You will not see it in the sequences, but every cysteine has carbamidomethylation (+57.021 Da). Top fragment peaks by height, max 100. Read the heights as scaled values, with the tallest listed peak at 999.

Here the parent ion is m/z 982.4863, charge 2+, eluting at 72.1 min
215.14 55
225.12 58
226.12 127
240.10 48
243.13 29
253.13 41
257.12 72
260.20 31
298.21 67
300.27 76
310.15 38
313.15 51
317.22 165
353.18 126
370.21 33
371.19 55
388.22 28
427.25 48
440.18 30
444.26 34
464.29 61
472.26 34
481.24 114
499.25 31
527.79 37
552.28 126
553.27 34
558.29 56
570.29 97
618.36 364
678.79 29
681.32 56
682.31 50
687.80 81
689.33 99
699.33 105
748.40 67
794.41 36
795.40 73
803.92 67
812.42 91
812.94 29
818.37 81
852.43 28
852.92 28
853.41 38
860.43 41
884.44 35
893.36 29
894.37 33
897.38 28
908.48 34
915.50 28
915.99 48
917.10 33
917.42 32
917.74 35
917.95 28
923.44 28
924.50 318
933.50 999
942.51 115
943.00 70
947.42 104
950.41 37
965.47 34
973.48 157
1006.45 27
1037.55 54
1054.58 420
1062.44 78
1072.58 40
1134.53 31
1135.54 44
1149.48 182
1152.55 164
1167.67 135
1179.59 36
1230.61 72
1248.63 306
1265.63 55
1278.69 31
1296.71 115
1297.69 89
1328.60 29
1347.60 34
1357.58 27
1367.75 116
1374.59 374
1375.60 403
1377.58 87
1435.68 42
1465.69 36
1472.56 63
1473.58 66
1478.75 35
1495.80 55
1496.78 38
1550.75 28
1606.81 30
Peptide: ELQQAELPNRS(+79.97)PGFGIK
Probability: 99%
Other possibilities: none
Calculated monoisotopic mass: 1962.9564 Da | Error: +0.8 ppm | Explained intensity: 56% | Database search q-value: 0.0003 | Protein: Pre-mRNA-processing factor 40 homolog B (PRPF40B, Q6NWY9) | Order taken from the database: P8-S11, P12-G13, I16-K17
Ions assigned: 215.14 is a2, 225.12 is b2-H2O, 243.13 is b2, 257.12 is int(QQ), 260.20 is y2, 317.22 is y3, 353.18 is b3-H2O, 370.21 is int(LQQ), 371.19 is b3, 464.29 is y4, 472.26 is int(PGFGI), 481.24 is b4-H2O, 499.25 is b4, 527.79 is y10-H3PO4 2+, 552.28 is b5-H2O, 570.29 is b5, 618.36 is y6, 681.32 is b6-H2O, 682.31 is b6-NH3, 689.33 is y12-NH3 2+, 699.33 is b6, 748.40 is y14-H3PO4 2+, 794.41 is b7-H2O, 795.40 is b7-NH3, 812.42 is b7, 852.92 is y15-NH3 2+, 860.43 is b16-H3PO4 2+, 917.95 is y16 2+, 923.44 is y8-H2O, 933.50 is parent-H3PO4 2+, 973.48 is parent-H2O 2+, 1054.58 is y10-H3PO4, 1134.53 is y10-H2O, 1135.54 is y10-NH3, 1152.55 is y10, 1167.67 is y11-H3PO4, 1248.63 is b11-H3PO4, 1265.63 is y11, 1296.71 is y12-H3PO4, 1328.60 is b11-H2O, 1367.75 is y13-H3PO4, 1465.69 is y13, 1495.80 is y14-H3PO4, 1606.81 is b15-H3PO4

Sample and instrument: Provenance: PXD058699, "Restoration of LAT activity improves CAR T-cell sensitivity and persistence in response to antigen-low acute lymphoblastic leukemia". Taxon: Homo sapiens. Proteins were cut into peptides with trypsin. Acquired on Q Exactive HF-X with HCD.